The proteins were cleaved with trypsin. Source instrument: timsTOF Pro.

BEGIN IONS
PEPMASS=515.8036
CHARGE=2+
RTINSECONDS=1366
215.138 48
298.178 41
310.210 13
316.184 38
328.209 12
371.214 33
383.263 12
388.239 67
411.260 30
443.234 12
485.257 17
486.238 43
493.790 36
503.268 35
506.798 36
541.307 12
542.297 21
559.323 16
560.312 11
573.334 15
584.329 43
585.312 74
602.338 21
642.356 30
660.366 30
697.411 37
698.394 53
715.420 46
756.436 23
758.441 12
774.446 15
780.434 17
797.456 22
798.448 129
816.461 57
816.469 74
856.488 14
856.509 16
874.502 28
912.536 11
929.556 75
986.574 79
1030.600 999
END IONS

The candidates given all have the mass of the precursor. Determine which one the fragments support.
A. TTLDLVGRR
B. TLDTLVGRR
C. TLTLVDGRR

C, which is TLTLVDGRR.

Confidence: 99%
Peak assignments:
215.14	b2
298.18	b3-H2O
316.18	b3
371.21	y3-NH3
388.24	y3
411.26	b4-H2O
485.26	y4-H2O
486.24	y4-NH3
503.27	y4
506.80	prec-H2O^2
584.33	y5-H2O
585.31	y5-NH3
602.34	y5
697.41	y6-H2O
698.39	y6-NH3
715.42	y6
798.45	y7-H2O
816.47	y7
856.49	b8
912.54	y8-NH3
929.56	y8
1030.60	prec